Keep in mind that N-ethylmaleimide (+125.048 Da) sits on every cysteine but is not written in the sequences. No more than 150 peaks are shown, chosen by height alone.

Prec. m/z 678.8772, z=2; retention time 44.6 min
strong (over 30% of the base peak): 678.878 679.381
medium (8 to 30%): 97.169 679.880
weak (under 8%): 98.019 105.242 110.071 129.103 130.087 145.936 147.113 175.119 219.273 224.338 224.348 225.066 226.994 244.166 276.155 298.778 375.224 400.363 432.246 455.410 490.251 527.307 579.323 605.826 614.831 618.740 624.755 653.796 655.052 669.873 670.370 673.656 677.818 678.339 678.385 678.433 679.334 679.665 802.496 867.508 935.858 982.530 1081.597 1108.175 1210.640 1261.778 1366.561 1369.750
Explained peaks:
147.113: y(1)
276.155: y(2)
375.224: y(3)
490.251: y(4)
867.508: b(8)
982.530: b(9)
1081.597: b(10)
1210.640: b(11)
605.826: b(11)++
129.103: y(1)-H2O
130.087: y(1)-NH3
669.873: p-H2O++
670.370: p-NH3++
678.878: p++
679.381: p++ isotope
679.880: p++ 2nd isotope
Top hit: VTIRGPKDDVEK
Posterior probability: 0.90
Chemical formula: C58H101N17O20; Calculated mass: 1355.7409 Da; Error: -0.8 ppm; Matched intensity: 72%; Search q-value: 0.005; Precursor neutral mass: 1355.740 Da

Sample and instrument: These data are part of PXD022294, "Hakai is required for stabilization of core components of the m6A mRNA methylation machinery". Species: Drosophila melanogaster. Sample details: strain: S2R+; material: cells; genotype: control knockdown (lacZ dsRNA). The protein sample was treated with trypsin for digestion. Fragment spectra were generated by HCD and measured on Q Exactive Plus.